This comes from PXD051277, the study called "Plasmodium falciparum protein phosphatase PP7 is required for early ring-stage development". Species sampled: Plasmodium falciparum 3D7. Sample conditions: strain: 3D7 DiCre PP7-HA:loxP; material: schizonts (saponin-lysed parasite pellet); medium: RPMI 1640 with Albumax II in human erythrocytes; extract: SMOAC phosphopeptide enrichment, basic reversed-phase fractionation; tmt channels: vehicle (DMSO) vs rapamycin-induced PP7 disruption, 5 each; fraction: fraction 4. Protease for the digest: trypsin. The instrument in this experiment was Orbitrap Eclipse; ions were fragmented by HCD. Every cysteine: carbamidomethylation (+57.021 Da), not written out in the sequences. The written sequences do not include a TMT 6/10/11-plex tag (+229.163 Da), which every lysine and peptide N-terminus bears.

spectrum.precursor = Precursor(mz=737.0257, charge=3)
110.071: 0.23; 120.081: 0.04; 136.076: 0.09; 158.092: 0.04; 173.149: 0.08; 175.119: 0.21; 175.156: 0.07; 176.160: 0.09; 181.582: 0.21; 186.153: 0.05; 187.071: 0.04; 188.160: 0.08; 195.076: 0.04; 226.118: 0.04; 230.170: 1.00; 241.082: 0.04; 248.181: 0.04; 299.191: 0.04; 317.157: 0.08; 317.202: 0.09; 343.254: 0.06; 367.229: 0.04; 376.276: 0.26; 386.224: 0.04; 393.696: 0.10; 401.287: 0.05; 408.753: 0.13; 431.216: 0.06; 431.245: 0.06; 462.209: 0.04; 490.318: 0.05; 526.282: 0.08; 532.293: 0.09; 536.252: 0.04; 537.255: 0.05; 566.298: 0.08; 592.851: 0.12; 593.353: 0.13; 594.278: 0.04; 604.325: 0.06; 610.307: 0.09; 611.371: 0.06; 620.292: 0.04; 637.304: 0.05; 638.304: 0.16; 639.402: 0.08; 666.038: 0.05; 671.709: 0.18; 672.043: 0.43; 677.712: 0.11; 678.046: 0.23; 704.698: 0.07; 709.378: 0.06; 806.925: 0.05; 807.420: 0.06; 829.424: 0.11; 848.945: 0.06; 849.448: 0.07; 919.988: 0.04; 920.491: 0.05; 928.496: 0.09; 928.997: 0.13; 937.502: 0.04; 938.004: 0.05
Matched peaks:
m/z 230.170: tag ion
m/z 175.119: y1
m/z 593.353: y8-H3PO4++ M+1
m/z 592.851: y8-H3PO4++
m/z 829.424: b6-H3PO4
m/z 317.202: b1
m/z 532.293: b3
m/z 431.245: b2
m/z 401.287: y3
m/z 158.092: y1-NH3
Leading candidate: SNTIS[Phospho]DNS[Phospho]KNEILR - 0.85; or another sequence or form - 0.15
Elemental formula: C80[13C]8H153N23[15N]2O36P2 | Precursor error: -1.9 ppm | Share of listed intensity explained: 29% | Backbone bonds with an ion: 5 of 13 | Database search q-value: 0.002 | Taxon: Plasmodium falciparum | Neutral mass: 2208.055 Da | Residues the ladder does not order: I4-E11